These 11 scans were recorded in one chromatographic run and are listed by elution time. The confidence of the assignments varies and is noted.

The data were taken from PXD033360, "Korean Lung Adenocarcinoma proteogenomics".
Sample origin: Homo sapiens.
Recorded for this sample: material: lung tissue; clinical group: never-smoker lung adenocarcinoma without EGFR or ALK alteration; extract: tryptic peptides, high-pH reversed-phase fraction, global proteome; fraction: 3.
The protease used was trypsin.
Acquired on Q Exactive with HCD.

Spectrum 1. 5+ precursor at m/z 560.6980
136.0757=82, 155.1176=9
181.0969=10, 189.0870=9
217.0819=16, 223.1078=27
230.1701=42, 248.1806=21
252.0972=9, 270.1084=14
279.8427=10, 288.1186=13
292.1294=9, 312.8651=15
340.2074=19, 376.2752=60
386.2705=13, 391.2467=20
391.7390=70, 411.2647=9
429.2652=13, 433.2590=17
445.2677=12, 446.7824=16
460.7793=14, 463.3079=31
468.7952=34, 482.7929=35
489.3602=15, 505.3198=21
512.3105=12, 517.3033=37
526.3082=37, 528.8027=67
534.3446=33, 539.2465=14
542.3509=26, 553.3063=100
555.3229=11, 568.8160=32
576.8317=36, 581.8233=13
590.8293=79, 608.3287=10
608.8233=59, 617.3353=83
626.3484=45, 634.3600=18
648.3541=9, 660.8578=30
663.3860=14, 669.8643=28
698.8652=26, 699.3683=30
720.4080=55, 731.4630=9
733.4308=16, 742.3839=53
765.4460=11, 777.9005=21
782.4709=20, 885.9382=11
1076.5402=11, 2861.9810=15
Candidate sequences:
1) [TMT6plex]-RPPTM[Oxidation]TVSEASYQSERVEEK[TMT6plex] isolated at M+1 (0.50)
2) [TMT6plex]-RPPTTM[Oxidation]VSEASYQSERVEEK[TMT6plex] isolated at M+1 (0.35)
3) other (0.15)
Fragment ions (best match): 376.2752 y(1), 505.3198 y(2), 634.3600 y(3), 733.4308 y(4), 445.2677 y(5)++, 553.3063 y(7)++, 617.3353 y(8)++, 698.8652 y(9)++, 742.3839 y(10)++, 777.9005 y(11)++, 885.9382 y(13)++, 386.2705 b(1), 608.3287 y(8)-H2O++, 608.8233 y(8)-NH3++, 270.1084 internal SEA-H2O, 288.1186 internal SEA, 136.0757 Imm-Y, 230.1701 whole tag, 699.3683 y(9)++ M+1

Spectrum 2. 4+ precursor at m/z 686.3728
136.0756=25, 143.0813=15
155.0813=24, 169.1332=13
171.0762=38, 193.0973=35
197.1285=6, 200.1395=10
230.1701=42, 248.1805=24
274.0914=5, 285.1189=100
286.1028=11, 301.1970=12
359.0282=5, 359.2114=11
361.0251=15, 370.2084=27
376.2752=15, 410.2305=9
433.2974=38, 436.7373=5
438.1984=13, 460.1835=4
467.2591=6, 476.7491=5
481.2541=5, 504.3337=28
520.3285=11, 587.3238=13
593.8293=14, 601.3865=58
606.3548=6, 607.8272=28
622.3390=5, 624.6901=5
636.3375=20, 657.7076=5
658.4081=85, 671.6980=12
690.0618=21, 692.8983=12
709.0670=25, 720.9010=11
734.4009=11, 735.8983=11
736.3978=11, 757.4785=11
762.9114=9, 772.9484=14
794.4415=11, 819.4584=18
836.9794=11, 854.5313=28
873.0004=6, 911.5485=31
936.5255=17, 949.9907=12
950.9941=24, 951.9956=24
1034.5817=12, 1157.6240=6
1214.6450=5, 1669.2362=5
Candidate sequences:
1) [TMT6plex]-GYP[Oxidation]GNIGPVGAAGAP[Oxidation]GPHGPVGPAGK[TMT6plex] (0.35)
2) other (0.65)
Fragment ions: 376.2752 y(1), 433.2974 y(2), 504.3337 y(3), 601.3865 y(4), 301.1970 y(4)++, 658.4081 y(5), 757.4785 y(6), 854.5313 y(7), 911.5485 y(8), 1157.6240 b(10), 285.1189 internal P[Oxidation]GN, 136.0756 Imm-Y, 230.1701 whole tag

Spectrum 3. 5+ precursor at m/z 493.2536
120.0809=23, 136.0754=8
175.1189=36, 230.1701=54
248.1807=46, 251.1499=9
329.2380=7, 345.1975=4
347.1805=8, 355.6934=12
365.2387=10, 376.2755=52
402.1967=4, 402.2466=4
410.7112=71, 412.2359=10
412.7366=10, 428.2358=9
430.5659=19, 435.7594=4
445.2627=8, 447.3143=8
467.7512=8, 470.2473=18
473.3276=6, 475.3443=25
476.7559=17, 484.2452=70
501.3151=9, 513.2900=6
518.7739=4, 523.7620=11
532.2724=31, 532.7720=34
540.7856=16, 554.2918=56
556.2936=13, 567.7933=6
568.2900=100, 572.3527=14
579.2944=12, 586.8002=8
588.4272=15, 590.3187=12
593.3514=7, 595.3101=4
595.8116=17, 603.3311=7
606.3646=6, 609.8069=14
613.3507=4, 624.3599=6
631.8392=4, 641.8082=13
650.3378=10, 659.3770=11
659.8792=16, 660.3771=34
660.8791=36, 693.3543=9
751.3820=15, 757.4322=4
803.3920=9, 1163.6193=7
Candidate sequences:
1) [TMT6plex]-DGFRDFPAM[Oxidation]VQELHQGGRR isolated at M+1 (0.99)
Fragment ions: 175.1189 y(1), 445.2627 y(4), 355.6934 y(6)++, 412.2359 y(7)++, 476.7559 y(8)++, 540.7856 y(9)++, 590.3187 y(10)++, 345.1975 b(1), 410.7112 b(5)++, 484.2452 b(6)++, 532.7720 b(7)++, 568.2900 b(8)++, 641.8082 b(9)++, 428.2358 y(4)-NH3, 556.2936 y(5)-NH3, 693.3543 y(6)-NH3, 347.1805 y(6)-NH3++, 467.7512 y(8)-H2O++, 532.2724 y(9)-NH3++, 803.3920 b(5)-NH3, 402.1967 b(5)-NH3++, 523.7620 b(7)-H2O++, 251.1499 internal LH, 120.0809 Imm-F, 230.1701 whole tag, 412.7366 y(7)++ M+1

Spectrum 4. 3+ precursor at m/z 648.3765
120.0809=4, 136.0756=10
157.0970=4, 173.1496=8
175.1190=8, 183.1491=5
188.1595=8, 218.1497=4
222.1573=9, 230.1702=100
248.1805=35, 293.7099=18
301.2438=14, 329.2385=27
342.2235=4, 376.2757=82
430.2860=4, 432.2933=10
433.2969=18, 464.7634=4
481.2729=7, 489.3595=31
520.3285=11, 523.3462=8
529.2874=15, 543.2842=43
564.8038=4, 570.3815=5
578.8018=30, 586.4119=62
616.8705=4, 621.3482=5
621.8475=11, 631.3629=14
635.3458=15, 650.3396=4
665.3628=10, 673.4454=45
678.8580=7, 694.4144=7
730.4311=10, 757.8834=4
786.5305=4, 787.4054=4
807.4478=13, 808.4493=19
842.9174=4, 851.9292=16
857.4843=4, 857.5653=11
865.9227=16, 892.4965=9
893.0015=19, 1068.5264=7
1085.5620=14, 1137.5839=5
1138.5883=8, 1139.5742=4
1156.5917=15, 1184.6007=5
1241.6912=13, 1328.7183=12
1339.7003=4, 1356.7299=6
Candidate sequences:
1) [TMT6plex]-VPRENMEAISPLK[TMT6plex] isolated at M+1 (0.99)
Fragment ions: 376.2757 y(1), 489.3595 y(2), 586.4119 y(3), 293.7099 y(3)++, 673.4454 y(4), 786.5305 y(5), 857.5653 y(6), 807.4478 y(12)++, 329.2385 b(1), 1085.5620 b(7), 543.2842 b(7)++, 1156.5917 b(8), 578.8018 b(8)++, 635.3458 b(9)++, 678.8580 b(10)++, 694.4144 b(4)-NH3, 808.4493 b(5)-NH3, 1068.5264 b(7)-NH3, 1138.5883 b(8)-H2O, 1139.5742 b(8)-NH3, 301.2438 a(1), 230.1702 whole tag

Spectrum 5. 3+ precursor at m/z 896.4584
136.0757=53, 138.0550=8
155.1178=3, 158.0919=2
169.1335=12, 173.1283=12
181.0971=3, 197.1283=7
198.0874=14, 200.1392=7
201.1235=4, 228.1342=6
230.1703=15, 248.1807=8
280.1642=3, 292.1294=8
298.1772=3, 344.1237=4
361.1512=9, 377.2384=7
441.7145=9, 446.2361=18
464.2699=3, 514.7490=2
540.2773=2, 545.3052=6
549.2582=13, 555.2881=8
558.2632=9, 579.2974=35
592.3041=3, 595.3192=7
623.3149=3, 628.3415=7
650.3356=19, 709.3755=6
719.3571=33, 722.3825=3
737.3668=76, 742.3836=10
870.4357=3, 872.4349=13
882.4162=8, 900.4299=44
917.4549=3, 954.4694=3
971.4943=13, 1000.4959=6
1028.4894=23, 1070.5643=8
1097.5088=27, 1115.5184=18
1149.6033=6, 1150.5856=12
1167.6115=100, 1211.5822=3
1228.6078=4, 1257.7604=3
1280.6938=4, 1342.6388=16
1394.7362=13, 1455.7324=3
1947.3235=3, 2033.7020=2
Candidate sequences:
1) [TMT6plex]-FSDASYQSINIPVTQNM[Oxidation]VPSSR isolated at M+1 (0.80)
2) other (0.20)
Fragment ions: 446.2361 y(4), 545.3052 y(5), 377.2384 b(1), 464.2699 b(2), 579.2974 b(3), 650.3356 b(4), 737.3668 b(5), 900.4299 b(6), 1028.4894 b(7), 1115.5184 b(8), 1228.6078 b(9), 1342.6388 b(10), 1455.7324 b(11), 158.0919 y(1)-NH3, 628.3415 y(6)-CH4SO, 742.3836 y(7)-CH4SO, 971.4943 y(9)-CH4SO, 1070.5643 y(10)-CH4SO, 1167.6115 y(11)-CH4SO, 1280.6938 y(12)-CH4SO, 1394.7362 y(13)-CH4SO, 719.3571 b(5)-H2O, 882.4162 b(6)-H2O, 1097.5088 b(8)-H2O, 1211.5822 b(9)-NH3, 709.3755 a(5), 872.4349 a(6), 1000.4959 a(7), 169.1335 internal PV-CO, 173.1283 internal SI-CO, 197.1283 internal PV, 200.1392 internal IN-CO, 201.1235 internal SI, 228.1342 internal IN, 280.1642 internal PVT-H2O, 292.1294 internal YQ, 298.1772 internal PVT, 361.1512 internal NM[Oxidation]V, 540.2773 internal PVTQN, 136.0757 Imm-Y, 230.1703 whole tag

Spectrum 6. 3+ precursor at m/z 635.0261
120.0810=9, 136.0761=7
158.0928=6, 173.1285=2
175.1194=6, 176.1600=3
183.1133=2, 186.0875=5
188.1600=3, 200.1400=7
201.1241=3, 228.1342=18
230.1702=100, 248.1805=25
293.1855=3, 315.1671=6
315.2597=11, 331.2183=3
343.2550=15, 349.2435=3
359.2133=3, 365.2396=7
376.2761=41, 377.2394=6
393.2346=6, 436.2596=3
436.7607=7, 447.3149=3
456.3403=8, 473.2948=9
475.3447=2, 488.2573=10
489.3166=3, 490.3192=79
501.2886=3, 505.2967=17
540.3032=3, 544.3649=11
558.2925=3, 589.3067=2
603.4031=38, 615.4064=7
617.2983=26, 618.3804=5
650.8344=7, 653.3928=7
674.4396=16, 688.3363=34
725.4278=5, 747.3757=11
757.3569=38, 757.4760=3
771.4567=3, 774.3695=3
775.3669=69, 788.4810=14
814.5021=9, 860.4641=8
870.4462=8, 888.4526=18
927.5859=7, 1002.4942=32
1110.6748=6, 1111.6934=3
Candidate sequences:
1) [TMT6plex]-EEEASINLNAINK[TMT6plex] (0.90)
Fragment ions: 376.2761 y(1), 490.3192 y(2), 603.4031 y(3), 674.4396 y(4), 788.4810 y(5), 359.2133 b(1), 488.2573 b(2), 617.2983 b(3), 688.3363 b(4), 775.3669 b(5), 888.4526 b(6), 1002.4942 b(7), 473.2948 y(2)-NH3, 771.4567 y(5)-NH3, 757.3569 b(5)-H2O, 870.4462 b(6)-H2O, 331.2183 a(1), 589.3067 a(3), 747.3757 a(5), 158.0928 internal NA-CO, 173.1285 internal SI-CO, 183.1133 internal SI-H2O, 186.0875 internal NA, 200.1400 internal IN-CO, 201.1241 internal SI, 228.1342 internal IN, 315.1671 internal SIN, 230.1702 whole tag

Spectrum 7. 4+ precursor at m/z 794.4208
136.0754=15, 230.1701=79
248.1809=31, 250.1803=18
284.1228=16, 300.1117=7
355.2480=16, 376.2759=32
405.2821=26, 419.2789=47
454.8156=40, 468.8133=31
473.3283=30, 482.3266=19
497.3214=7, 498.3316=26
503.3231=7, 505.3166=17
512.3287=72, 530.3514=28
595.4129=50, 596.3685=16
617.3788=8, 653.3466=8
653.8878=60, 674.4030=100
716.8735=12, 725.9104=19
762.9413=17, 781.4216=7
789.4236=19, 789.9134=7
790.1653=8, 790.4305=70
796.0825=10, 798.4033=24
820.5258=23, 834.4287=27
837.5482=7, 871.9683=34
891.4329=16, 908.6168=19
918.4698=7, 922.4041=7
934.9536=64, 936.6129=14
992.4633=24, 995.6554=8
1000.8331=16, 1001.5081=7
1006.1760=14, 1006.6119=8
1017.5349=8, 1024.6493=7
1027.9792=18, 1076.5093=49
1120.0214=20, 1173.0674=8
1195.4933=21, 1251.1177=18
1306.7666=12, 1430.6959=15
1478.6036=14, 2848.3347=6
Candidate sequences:
1) [TMT6plex]-LRLPQVSPADSGEYVC[Carbamidomethyl]RVEN[Deamidated]GSGPK[TMT6plex] (0.99)
Fragment ions: 376.2759 y(1), 473.3283 y(2), 530.3514 y(3), 617.3788 y(4), 674.4030 y(5), 789.4236 y(6), 918.4698 y(7), 1017.5349 y(8), 716.8735 y(11)++, 798.4033 y(12)++, 891.4329 y(14)++, 934.9536 y(15)++, 992.4633 y(16)++, 1027.9792 y(17)++, 1076.5093 y(18)++, 1120.0214 y(19)++, 250.1803 b(2)++, 355.2480 b(4)++, 837.5482 b(5), 419.2789 b(5)++, 936.6129 b(6), 468.8133 b(6)++, 512.3287 b(7)++, 596.3685 b(9)++, 1306.7666 b(10), 653.8878 b(10)++, 725.9104 b(12)++, 790.4305 b(13)++, 871.9683 b(14)++, 1001.5081 b(16)++, 796.0825 b(19)+++, 1251.1177 b(20)++, 834.4287 b(20)+++, 482.3266 b(2)-NH3, 595.4129 b(3)-NH3, 820.5258 b(5)-NH3, 1006.6119 b(7)-NH3, 503.3231 b(7)-H2O++, 781.4216 b(13)-H2O++, 908.6168 a(6), 789.9134 parent-H2O++++, 790.1653 parent-NH3++++, 284.1228 internal PAD, 136.0754 Imm-Y, 230.1701 whole tag

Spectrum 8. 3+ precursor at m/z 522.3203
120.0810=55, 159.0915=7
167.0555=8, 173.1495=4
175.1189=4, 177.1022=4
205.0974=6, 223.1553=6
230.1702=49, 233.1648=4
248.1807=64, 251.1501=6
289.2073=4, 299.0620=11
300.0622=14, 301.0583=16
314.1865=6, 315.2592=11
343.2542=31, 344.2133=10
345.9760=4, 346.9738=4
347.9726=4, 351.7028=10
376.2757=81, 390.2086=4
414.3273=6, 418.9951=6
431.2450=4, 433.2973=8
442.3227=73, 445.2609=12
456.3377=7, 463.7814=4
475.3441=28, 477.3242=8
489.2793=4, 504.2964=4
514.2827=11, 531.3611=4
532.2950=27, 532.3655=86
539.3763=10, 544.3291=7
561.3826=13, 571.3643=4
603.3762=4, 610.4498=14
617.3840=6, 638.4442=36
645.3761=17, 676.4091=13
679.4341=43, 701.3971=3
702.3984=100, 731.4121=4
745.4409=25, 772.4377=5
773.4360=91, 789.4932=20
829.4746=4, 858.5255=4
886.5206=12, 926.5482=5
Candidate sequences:
1) [TMT6plex]-NTSLGAIFGVK[TMT6plex] (0.99)
Fragment ions: 376.2757 y(1), 475.3441 y(2), 532.3655 y(3), 679.4341 y(4), 344.2133 b(1), 445.2609 b(2), 532.2950 b(3), 645.3761 b(4), 702.3984 b(5), 773.4360 b(6), 886.5206 b(7), 514.2827 b(3)-H2O, 504.2964 a(3), 617.3840 a(4), 745.4409 a(6), 858.5255 a(7), 177.1022 internal FG-CO, 205.0974 internal FG, 120.0810 Imm-F, 230.1702 whole tag

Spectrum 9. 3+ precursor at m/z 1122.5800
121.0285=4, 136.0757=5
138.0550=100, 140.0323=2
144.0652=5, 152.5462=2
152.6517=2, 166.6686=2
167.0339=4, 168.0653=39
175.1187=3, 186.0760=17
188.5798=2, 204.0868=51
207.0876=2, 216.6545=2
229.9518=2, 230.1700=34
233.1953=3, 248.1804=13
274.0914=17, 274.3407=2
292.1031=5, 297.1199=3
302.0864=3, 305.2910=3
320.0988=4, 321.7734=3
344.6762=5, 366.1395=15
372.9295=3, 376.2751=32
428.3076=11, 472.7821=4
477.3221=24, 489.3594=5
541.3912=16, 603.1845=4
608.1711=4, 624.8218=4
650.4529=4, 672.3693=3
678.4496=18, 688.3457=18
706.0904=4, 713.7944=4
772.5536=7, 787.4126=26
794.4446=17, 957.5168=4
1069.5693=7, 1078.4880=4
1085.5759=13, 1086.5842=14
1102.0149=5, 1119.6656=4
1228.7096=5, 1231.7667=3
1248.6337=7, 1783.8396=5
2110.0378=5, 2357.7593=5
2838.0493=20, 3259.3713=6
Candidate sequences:
1) [TMT6plex]-SENQVLGQYIENLM[Oxidation]SASSVFQTTDTK[TMT6plex] isolated at M+1 (0.85)
2) other (0.15)
Fragment ions: 376.2751 y(1), 477.3221 y(2), 794.4446 y(5), 1069.5693 y(7), 688.3457 b(4), 787.4126 b(5), 957.5168 b(7), 1085.5759 b(8), 1248.6337 b(9), 2110.0378 b(17), 136.0757 Imm-Y, 230.1700 whole tag, 1086.5842 b(8) M+1

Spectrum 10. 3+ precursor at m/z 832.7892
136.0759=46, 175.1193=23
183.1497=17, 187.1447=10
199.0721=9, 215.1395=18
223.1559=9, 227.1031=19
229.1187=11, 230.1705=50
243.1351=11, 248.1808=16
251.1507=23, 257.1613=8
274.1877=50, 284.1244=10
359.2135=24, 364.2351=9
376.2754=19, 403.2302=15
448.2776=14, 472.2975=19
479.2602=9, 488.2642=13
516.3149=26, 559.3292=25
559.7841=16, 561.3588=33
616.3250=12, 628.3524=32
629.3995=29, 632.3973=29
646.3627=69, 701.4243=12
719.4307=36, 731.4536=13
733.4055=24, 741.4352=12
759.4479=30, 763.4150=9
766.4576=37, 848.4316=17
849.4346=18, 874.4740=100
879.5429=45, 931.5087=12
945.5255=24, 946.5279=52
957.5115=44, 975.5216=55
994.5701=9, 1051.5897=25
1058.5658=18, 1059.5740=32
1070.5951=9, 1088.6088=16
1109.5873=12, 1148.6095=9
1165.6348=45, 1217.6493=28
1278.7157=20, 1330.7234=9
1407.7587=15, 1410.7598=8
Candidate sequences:
1) [TMT6plex]-ELSSIDTLEINGDIHLLEVR isolated at M+1 (0.99)
Fragment ions: 175.1193 y(1), 274.1877 y(2), 403.2302 y(3), 516.3149 y(4), 629.3995 y(5), 766.4576 y(6), 879.5429 y(7), 994.5701 y(8), 1051.5897 y(9), 1165.6348 y(10), 1278.7157 y(11), 1407.7587 y(12), 359.2135 b(1), 472.2975 b(2), 559.3292 b(3), 646.3627 b(4), 759.4479 b(5), 874.4740 b(6), 975.5216 b(7), 1088.6088 b(8), 1217.6493 b(9), 1330.7234 b(10), 257.1613 y(2)-NH3, 1148.6095 y(10)-NH3, 628.3524 b(4)-H2O, 741.4352 b(5)-H2O, 957.5115 b(7)-H2O, 1070.5951 b(8)-H2O, 731.4536 a(5), 187.1447 internal TL-CO, 215.1395 internal TL, 223.1559 internal IH-CO, 229.1187 internal ID, 243.1351 internal LE, 251.1507 internal IH, 364.2351 internal IHL, 479.2602 internal DIHL, 230.1705 whole tag

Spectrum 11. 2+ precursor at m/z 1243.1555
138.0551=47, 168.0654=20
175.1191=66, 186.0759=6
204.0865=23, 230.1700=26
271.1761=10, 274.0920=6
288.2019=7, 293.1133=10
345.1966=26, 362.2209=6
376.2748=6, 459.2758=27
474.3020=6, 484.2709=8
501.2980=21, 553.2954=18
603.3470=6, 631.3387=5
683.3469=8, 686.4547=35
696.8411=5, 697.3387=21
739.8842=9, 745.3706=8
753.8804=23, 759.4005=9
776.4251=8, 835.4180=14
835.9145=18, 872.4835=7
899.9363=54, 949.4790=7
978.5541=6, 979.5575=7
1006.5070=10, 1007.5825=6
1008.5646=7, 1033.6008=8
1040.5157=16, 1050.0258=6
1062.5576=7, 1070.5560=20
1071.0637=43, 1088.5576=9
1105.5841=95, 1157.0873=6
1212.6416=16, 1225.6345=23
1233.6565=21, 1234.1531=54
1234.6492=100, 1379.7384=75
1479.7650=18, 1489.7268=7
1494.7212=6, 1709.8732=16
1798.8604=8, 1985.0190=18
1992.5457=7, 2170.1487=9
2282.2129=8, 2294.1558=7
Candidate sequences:
1) [TMT6plex]-DRFQLTDC[Carbamidomethyl]QIYEVLSVIR isolated at M+1 (0.90)
Fragment ions: 175.1191 y(1), 288.2019 y(2), 474.3020 y(4), 686.4547 y(6), 978.5541 y(8), 1379.7384 y(11), 1070.5560 y(17)++, 345.1966 b(1), 501.2980 b(2), 776.4251 b(4), 1105.5841 b(7), 697.3387 b(9)++, 753.8804 b(10)++, 835.4180 b(11)++, 1798.8604 b(12), 899.9363 b(12)++, 949.4790 b(13)++, 271.1761 y(2)-NH3, 484.2709 b(2)-NH3, 631.3387 b(3)-NH3, 759.4005 b(4)-NH3, 872.4835 b(5)-NH3, 1088.5576 b(7)-NH3, 1489.7268 b(10)-NH3, 745.3706 b(10)-NH3++, 1040.5157 b(15)-H2O++, 1233.6565 parent-H2O++, 1234.1531 parent-NH3++, 293.1133 internal YE, 230.1700 whole tag, 835.9145 b(11)++ M+1, 979.5575 y(8) M+1, 1071.0637 y(17)++ M+1, 1234.6492 parent-NH3++ M+1